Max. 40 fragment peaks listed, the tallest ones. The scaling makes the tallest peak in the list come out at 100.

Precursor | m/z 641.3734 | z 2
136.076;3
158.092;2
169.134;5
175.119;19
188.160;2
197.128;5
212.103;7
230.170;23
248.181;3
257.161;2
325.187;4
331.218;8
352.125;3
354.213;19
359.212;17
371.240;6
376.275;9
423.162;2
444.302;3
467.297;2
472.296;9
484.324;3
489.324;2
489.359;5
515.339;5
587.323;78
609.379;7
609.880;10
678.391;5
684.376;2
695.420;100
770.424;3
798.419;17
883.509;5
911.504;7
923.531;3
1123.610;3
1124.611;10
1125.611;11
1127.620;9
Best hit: (tmt)-ELDPNLPVR (firm, 99%)
Modified residues: a TMT 6/10/11-plex tag on the N-terminus
Monoisotopic mass: 1280.7291 Da
Share of listed intensity explained: 81%
Source protein: glycerol kinase (Dmel\CG8298, Q7JY99)
Species: Drosophila melanogaster
Order taken from the database: P7-V8
Fragment matches: y1-17 = 158.092, internal PV-28 = 169.134, y1 = 175.119, internal PV = 197.128, internal PN = 212.103, cleaved tag = 230.170, y2-17 = 257.161, internal PNL = 325.187, a1 = 331.218, y3-17 = 354.213, b1 = 359.212, y3 = 371.240, a2 = 444.302, y4-17 = 467.297, b2 = 472.296, y4 = 484.324, b3 = 587.323, y6-17 = 678.391, b4 = 684.376, y6 = 695.420, a5 = 770.424, b5 = 798.419, a6 = 883.509, b6 = 911.504, y8 = 923.531

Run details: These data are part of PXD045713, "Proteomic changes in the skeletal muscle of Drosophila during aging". Sample source (organism): Drosophila melanogaster. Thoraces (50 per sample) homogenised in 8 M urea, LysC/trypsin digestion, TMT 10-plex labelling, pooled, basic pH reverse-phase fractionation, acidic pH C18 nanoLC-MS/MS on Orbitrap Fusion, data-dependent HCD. Conditions of this sample: run type: fraction series; strain: w1118; material: thorax (skeletal muscle), male; mixed conditions: age 1 week and 8 weeks; fraction: 7. Proteins were proteolysed with trypsin. Instrument: Orbitrap Fusion (fragmentation by HCD).